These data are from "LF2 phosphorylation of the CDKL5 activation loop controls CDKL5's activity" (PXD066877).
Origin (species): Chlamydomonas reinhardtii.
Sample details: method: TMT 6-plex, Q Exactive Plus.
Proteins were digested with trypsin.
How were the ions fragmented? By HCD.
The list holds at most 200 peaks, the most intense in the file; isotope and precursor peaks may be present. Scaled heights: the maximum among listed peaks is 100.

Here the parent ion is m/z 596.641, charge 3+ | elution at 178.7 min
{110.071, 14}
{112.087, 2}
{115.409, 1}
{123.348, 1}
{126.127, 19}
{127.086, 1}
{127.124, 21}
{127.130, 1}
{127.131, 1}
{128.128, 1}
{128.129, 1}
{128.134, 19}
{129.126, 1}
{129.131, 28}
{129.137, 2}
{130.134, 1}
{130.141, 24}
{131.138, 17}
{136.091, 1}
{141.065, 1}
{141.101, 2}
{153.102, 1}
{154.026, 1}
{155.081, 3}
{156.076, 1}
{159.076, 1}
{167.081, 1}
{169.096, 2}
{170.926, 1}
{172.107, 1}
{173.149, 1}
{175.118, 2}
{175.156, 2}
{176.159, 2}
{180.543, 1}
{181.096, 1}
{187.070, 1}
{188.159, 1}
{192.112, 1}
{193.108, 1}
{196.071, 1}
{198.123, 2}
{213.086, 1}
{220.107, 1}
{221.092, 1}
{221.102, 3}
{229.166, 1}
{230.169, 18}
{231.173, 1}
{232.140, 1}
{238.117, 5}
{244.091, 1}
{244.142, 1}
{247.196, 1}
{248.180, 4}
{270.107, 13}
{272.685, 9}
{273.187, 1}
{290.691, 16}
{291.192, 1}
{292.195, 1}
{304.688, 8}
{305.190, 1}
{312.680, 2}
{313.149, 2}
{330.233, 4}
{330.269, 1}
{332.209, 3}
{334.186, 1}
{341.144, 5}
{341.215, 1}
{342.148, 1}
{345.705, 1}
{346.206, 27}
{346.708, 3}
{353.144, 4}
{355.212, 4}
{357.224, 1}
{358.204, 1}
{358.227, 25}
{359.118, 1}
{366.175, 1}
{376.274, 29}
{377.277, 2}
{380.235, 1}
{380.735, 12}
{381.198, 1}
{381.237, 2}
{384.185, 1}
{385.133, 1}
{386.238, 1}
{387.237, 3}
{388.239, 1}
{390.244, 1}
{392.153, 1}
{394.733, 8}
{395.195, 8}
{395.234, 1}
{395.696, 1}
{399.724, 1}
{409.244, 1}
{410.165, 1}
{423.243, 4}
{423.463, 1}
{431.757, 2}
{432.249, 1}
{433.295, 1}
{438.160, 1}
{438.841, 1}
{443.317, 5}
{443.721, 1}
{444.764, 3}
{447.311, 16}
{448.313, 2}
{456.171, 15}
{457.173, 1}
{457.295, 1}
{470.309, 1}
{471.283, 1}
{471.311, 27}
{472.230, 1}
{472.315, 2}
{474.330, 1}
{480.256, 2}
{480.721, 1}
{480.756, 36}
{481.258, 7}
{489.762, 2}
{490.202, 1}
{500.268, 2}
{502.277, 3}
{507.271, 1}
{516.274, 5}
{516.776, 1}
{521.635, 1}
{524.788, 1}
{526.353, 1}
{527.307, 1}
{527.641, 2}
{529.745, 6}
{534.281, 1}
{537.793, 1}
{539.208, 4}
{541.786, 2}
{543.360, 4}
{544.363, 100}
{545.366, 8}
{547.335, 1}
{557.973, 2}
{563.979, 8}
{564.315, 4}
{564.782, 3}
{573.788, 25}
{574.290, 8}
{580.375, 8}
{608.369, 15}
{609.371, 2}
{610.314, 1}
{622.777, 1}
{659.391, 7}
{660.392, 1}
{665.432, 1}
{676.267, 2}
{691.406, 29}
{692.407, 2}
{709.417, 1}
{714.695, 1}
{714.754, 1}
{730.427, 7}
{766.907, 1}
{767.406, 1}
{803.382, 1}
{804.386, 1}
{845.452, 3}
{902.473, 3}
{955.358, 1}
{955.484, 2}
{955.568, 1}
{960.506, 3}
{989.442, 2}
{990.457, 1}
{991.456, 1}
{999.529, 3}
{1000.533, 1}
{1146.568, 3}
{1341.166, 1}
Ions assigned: 376.274: y1; 447.311: y2; 544.363: y3; 272.685: y3 2+; 659.391: y4; 730.427: y5; 845.452: y6; 902.473: y7; 999.529: y8; 500.268: y8 2+; 358.227: b1; 471.311: b2; 608.369: b3; 304.688: b3 2+; 395.195: b4 2+; 443.721: b5 2+; 472.230: b6 2+; 529.745: b7 2+; 622.777: b9 2+; 526.353: y3-H2O; 541.786: y9-H3PO4 2+; 610.314: y10-H3PO4 2+; 691.406: b4-H3PO4; 346.206: b4-H3PO4 2+; 394.733: b5-H3PO4 2+; 423.243: b6-H3PO4 2+; 960.506: b7-H3PO4; 480.756: b7-H3PO4 2+; 516.274: b8-H3PO4 2+; 1146.568: b9-H3PO4; 573.788: b9-H3PO4 2+; 330.233: a1; 443.317: a2; 580.375: a3; 563.979: precursor-H3PO4 3+; 127.086: int. PG-CO; 141.101: int. PA-CO; 155.081: int. PG; 159.076: int. DA-CO; 169.096: int. PA; 187.070: int. DA; 213.086: int. DP; 244.091: int. GDA; 270.107: int. PGD; 341.144: int. PGDA; 359.118: int. GDAD; 456.171: int. PGDAD; 110.071: imm. H; 230.169: intact tag; 126.127: tag reporter; 127.124: tag reporter; 127.130: tag reporter; 127.131: tag reporter; 128.128: tag reporter; 128.129: tag reporter; 128.134: tag reporter; 129.126: tag reporter; 129.131: tag reporter; 129.137: tag reporter; 130.134: tag reporter; 130.141: tag reporter; 131.138: tag reporter; 231.173: intact tag 13C; 273.187: y3 2+ 13C; 305.190: b3 2+ 13C; 342.148: int. PGDA 13C; 346.708: b4-H3PO4 2+ 13C; 377.277: y1 13C; 395.234: b5-H3PO4 2+ 13C; 395.696: b4 2+ 13C; 448.313: y2 13C; 457.173: int. PGDAD 13C; 472.315: b2 13C; 481.258: b7-H3PO4 2+ 13C; 516.776: b8-H3PO4 2+ 13C; 545.366: y3 13C; 564.315: precursor-H3PO4 3+ 13C; 574.290: b9-H3PO4 2+ 13C; 609.371: b3 13C; 660.392: y4 13C; 692.407: b4-H3PO4 13C; 1000.533: y8 13C
Proposed sequence: [TMT6plex]-QLHT[Phospho]PGDADPAK[TMT6plex]
Estimated confidence: 0.99
Modifications: a TMT 6/10/11-plex tag on the N-terminus, phosphorylation on T4 and a TMT 6/10/11-plex tag on K12; Elemental formula: C69[13C]8H125N18[15N]2O26P; Monoisotopic mass: 1786.9021 Da; Bonds covered: 11 of 11; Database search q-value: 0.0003; Organism: Chlamydomonas reinhardtii